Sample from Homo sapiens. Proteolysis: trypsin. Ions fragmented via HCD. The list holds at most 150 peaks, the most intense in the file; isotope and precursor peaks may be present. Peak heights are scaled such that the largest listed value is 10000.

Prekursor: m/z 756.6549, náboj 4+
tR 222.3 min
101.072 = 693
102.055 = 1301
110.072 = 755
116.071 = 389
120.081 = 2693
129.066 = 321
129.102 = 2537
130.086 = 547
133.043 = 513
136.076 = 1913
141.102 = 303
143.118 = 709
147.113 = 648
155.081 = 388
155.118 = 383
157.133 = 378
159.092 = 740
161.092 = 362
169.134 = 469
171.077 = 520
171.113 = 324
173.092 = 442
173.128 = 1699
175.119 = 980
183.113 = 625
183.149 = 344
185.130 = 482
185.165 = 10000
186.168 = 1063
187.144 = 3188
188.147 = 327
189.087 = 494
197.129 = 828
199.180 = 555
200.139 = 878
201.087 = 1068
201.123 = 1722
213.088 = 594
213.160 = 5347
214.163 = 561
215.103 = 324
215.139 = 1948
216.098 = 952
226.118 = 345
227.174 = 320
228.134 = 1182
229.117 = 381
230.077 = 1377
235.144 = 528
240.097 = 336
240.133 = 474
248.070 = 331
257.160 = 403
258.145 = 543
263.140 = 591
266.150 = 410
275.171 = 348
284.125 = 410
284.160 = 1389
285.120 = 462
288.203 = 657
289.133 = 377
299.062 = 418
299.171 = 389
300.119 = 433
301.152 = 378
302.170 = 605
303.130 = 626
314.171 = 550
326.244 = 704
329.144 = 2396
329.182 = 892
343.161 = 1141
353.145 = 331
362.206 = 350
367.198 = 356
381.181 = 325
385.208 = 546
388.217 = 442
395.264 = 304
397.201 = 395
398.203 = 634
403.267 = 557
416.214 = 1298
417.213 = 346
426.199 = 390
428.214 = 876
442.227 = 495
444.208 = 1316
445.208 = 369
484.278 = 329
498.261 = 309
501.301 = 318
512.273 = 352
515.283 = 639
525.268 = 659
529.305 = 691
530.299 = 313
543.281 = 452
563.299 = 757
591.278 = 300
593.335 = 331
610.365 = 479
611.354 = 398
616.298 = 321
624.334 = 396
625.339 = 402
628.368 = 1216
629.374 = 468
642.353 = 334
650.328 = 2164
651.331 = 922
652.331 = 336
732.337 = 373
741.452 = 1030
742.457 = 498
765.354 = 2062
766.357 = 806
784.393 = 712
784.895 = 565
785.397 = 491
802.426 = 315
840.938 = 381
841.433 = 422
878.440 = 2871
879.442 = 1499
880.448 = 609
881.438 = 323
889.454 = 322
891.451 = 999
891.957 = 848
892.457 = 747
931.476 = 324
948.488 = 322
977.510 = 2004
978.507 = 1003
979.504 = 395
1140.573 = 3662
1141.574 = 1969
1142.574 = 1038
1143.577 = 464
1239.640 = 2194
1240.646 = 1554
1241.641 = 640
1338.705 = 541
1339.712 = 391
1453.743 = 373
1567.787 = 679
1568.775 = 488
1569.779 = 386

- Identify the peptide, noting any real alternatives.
  - VILSTNIAETSITINDVVYVIDSC(+57.02)KQK (0.99)

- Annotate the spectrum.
  imm Q = 101.072 | imm E = 102.055 | y1-H2O = 129.102 | y1-NH3 = 130.086 | imm C(cam) = 133.043 | imm Y = 136.076 | y1 = 147.113 | IA-CO internal = 157.133 | ST-CO internal = 161.092 | ST-H2O internal = 171.077 | AE-CO internal = 173.092 | LS-CO internal = 173.128 | LS-H2O internal = 183.113 | IA internal = 185.130 | a2 = 185.165 | a2 M+1 = 186.168 | IT-CO internal = 187.144 | IT-CO internal M+1 = 188.147 | ST internal = 189.087 | IT-H2O internal = 197.129 | IL-CO internal = 199.180 | NI-CO internal = 200.139 | AE internal = 201.087 | LS internal = 201.123 | b2 = 213.160 | b2 M+1 = 214.163 | DV internal = 215.103 | IT internal = 215.139 | TN internal = 216.098 | IL internal = 227.174 | NI internal = 228.134 | ID internal = 229.117 | ND internal = 230.077 | VY-CO internal = 235.144 | SC(+57.02) internal = 248.070 | y2-H2O = 257.160 | y2-NH3 = 258.145 | VY internal = 263.140 | y2 = 275.171 | LST-H2O internal = 284.160 | STN-H2O internal = 285.120 | C(+57.02)K internal = 289.133 | NIA internal = 299.171 | LST internal = 302.170 | STN internal = 303.130 | IAE internal = 314.171 | b3 = 326.244 | NDV internal = 329.144 | TNI internal = 329.182 | IND internal = 343.161 | VVY internal = 362.206 | b4-H2O = 395.264 | y3 = 403.267 | LSTN internal = 416.214 | NIAE internal = 428.214 | INDV internal = 442.227 | TIND internal = 444.208 | TIND internal M+1 = 445.208 | y4 = 563.299 | b6 = 628.368 | b6 M+1 = 629.374 | y5 = 650.328 | y5 M+1 = 651.331 | y5 M+2 = 652.331 | b7 = 741.452 | b7 M+1 = 742.457 | y6 = 765.354 | y6 M+1 = 766.357 | y13^2+ = 784.393 | y13^2+ M+1 = 784.895 | y13^2+ M+2 = 785.397 | y14^2+ = 840.938 | y14^2+ M+1 = 841.433 | y7 = 878.440 | y7 M+1 = 879.442 | y7 M+2 = 880.448 | y15^2+ = 891.451 | y15^2+ M+1 = 891.957 | y15^2+ M+2 = 892.457 | y8 = 977.510 | y8 M+1 = 978.507 | y8 M+2 = 979.504 | y9 = 1140.573 | y9 M+1 = 1141.574 | y9 M+2 = 1142.574 | y9 M+3 = 1143.577 | y10 = 1239.640 | y10 M+1 = 1240.646 | y10 M+2 = 1241.641 | y11 = 1338.705 | y11 M+1 = 1339.712 | y12 = 1453.743 | y13 = 1567.787

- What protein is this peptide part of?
  ATP-dependent RNA helicase A (DHX9, Q08211), residues 709 to 735.

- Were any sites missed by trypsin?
  After K25; 1 in total.

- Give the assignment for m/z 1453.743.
  Peak at m/z 1453.743, assigned y12: the last 12 residues (DVVYVIDSCKQK), charge 1+.